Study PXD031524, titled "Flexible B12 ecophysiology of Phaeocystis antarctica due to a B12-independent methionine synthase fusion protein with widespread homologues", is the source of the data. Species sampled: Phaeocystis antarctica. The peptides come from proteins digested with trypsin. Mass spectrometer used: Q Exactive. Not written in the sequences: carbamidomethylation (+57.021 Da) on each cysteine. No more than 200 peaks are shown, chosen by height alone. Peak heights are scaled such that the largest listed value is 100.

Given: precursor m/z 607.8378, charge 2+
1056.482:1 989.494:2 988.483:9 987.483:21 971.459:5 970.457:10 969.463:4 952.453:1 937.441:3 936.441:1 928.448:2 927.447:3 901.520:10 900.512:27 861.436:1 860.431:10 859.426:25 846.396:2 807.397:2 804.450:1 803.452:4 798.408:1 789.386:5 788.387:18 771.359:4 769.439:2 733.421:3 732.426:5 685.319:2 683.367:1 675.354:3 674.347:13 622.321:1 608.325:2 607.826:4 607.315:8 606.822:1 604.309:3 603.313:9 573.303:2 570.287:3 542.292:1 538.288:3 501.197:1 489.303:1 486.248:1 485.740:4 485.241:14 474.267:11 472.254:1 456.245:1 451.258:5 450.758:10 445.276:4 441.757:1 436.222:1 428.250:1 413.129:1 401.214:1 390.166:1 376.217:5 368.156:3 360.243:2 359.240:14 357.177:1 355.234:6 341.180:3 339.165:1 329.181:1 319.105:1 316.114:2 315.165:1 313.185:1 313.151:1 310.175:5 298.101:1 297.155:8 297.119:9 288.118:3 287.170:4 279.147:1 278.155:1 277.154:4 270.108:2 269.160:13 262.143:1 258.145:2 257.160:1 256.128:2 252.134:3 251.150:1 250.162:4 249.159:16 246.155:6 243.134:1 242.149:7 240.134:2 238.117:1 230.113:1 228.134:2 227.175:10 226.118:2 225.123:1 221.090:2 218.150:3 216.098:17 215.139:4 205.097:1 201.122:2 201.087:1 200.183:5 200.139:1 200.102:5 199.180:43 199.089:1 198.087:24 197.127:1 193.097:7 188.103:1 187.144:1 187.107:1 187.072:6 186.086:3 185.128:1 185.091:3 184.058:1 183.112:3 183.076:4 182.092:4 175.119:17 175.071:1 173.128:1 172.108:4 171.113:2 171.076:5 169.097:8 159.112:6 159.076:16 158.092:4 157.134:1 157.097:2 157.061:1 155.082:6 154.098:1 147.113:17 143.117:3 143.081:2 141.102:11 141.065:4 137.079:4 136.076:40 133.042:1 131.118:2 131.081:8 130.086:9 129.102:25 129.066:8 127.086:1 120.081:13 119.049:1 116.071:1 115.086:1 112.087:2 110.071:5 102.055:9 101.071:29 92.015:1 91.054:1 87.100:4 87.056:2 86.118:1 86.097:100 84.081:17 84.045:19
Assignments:
147.113 → y1
218.150 → y2
445.276 → y4
732.426 → y7
900.512 → y9
450.758 → y9^2+
129.066 → b2
216.098 → b3
315.165 → b4
570.287 → b7
129.102 → y1-H2O
130.086 → y1-NH3
200.139 → y2-H2O
201.122 → y2-NH3
428.250 → y4-NH3
441.757 → y9-H2O^2+
198.087 → b3-H2O
297.155 → b4-H2O
101.071 → a2
188.103 → a3
287.170 → a4
542.292 → a7
238.117 → int PAS-H2O
240.134 → int ASV-H2O
256.128 → int PAS
258.145 → int ASV
357.177 → int PAST
456.245 → int PASTV
84.081 → imm K-NH3
86.097 → imm L/I
87.056 → imm N
87.100 → imm L/I 13C
199.089 → b3-H2O 13C
451.258 → y9^2+ 13C
901.520 → y9 13C
Candidates:
#1 GASVPASTVNLAK 99%
Formula: C52H91N15O18
Calculated mass: 1213.6667 Da
Error: -4.6 ppm
Explained intensity: 34%
Bond coverage: 8 of 12
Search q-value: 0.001
Protein: Amino acid transporter transmembrane domain-containing protein (PANT1444_LOCUS13636, A0A7S0EWJ3)
Protein positions: 66-78
Probably co-isolated: YLECSALTQK (2+, m/z 606.80): b2 277.154, y3 376.217, y4 489.303, y7 807.397, y8 936.441